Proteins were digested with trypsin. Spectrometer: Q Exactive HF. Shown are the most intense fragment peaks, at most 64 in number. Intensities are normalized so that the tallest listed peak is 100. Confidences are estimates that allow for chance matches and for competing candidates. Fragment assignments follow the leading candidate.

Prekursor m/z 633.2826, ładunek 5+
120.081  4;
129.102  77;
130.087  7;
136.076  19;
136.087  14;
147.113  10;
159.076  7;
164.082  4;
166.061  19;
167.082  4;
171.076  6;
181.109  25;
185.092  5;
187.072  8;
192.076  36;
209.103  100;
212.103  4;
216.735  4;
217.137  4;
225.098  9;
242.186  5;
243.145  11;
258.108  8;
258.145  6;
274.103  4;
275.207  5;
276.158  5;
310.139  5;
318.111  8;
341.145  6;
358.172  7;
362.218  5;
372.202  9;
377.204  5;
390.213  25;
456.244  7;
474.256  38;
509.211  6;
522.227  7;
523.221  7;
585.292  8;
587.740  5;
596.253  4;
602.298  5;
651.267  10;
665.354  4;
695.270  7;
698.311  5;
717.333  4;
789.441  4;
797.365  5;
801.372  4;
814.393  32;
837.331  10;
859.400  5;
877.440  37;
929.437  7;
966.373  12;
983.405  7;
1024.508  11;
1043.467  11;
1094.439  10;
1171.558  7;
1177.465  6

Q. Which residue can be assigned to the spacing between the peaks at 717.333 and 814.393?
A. Gap of 97.060 observed, consistent with residue mass 97.053 for proline (P).

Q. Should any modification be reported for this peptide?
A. No modification to report.

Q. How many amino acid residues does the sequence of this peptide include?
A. 29 residues.

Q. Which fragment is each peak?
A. 147.113: y1+ +K, 276.158: y2+ +E, 377.204: y3+ +T, 474.256: y4+ +P, 717.333: y6+ +NE, 814.393: y7+ +P, 1043.467: y9+ +ND, 1171.558: y10+ +K, 801.372: y14++, 209.103: b2+ +AH, 522.227: b5+ +PSE, 523.221: b10++, 587.740: b11++ +E, 129.102: y1-H2O+, 130.087: y1-NH3+, 258.145: y2-H2O+, 456.244: y4-H2O+, 585.292: y5-H2O+, 797.365: y7-NH3+, 181.109: a2+, 258.108: int ADA, 274.103: int SAD, 318.111: int DAM, 341.145: int PNE, 358.172: int KND

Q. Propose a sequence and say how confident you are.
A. AHPSEAHEGEEQTSADAMIKNDPNEPTEK (0.99)